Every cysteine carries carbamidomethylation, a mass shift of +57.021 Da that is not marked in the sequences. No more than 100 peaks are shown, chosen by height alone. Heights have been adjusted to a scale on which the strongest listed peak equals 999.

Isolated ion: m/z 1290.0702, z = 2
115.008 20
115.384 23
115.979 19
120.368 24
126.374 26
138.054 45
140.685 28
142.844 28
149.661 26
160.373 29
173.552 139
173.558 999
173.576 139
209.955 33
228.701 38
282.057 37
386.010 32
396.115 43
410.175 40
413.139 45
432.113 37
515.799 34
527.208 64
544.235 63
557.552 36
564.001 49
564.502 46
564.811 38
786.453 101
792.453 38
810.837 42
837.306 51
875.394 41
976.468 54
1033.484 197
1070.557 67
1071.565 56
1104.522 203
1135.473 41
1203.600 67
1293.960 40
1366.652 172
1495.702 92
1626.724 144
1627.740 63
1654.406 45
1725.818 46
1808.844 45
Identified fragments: nothing assigned
Candidate sequences: unidentified
Measured neutral mass: 2578.126 Da

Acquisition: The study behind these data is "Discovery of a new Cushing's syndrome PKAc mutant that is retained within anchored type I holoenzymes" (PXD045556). Species in the dataset: Escherichia coli and Homo sapiens. Sample details: material: purified recombinant PKA catalytic subunit; genotype: PKAc W196G; method: nano-LC C18, Orbitrap Fusion, HCD DDA.